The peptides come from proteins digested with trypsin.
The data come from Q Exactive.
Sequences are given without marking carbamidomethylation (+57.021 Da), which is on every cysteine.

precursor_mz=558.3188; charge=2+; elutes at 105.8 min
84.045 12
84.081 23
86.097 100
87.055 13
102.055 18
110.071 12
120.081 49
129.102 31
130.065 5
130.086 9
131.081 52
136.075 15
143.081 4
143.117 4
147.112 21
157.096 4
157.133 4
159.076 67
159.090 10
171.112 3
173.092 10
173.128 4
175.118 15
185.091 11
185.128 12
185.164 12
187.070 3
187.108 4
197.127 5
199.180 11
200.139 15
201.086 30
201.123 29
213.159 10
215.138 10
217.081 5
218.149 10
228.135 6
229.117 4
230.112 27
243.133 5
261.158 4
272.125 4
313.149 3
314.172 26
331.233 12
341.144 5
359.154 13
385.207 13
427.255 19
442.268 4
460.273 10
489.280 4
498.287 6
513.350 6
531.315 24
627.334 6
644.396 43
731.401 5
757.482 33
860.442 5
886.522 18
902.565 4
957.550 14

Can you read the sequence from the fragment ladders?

The precursor is at m/z 558.3188, its charge is 2+, and its neutral mass is 1114.623 Da.

For the y series, read from the C-terminus and start from water plus a proton (19.018):
y1 147.112: +128.094 = K
y2 218.149: +71.037 = A
y3 331.233: +113.084 = L/I
y4 460.273: +129.040 = E
y5 531.315: +71.042 = A
y6 644.396: +113.081 = L/I
y7 757.482: +113.086 = L/I
y8 886.522: +129.040 = E
y9 957.550: +71.028 = A
What is left from the last y ion to MH+: 158.08 = a gap consistent with A + S, or G + T

b ions, from the N-terminus, starting at a proton (1.007):
b2 159.076: +158.069 = a gap consistent with A + S, or G + T
b3 230.112: +71.036 = A
b4 359.154: +129.042 = E

Combined: <158.069>AELLAELAK. These steps give only the mass of each gap. L stands for leucine or isoleucine, which have the same mass.

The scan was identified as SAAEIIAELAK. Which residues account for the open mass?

Gap 158.069 -> SA (158.069)
The whole peptide comes to 1114.623 Da, against 1114.623 measured.

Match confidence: firm
Peak labels:
86.097 → L/I immonium
159.076 → b(2)
131.081 → a(2)
644.396 → y(6)
757.482 → y(7)
129.102 → y(1)-H2O
201.086 → int(AE)
201.123 → y(2)-NH3
230.112 → b(3)
314.172 → int(AEI)
531.315 → y(5)
84.081 → K-NH3 immonium
147.112 → y(1)
427.255 → int(AEII)
102.055 → E immonium
886.522 → y(8)
200.139 → y(2)-H2O
957.550 → y(9)
359.154 → b(4)
385.207 → int(AAEI)
84.045 → E-H2O immonium
185.128 → int(IA)
331.233 → y(3)
215.138 → int(EI-CO)
173.092 → int(AE-CO)
218.149 → y(2)
460.273 → y(4)
130.086 → y(1)-NH3
341.144 → b(4)-H2O
243.133 → int(EI)
157.133 → int(IA-CO)
143.081 → int(AA)
442.268 → y(4)-H2O
272.125 → int(AAE)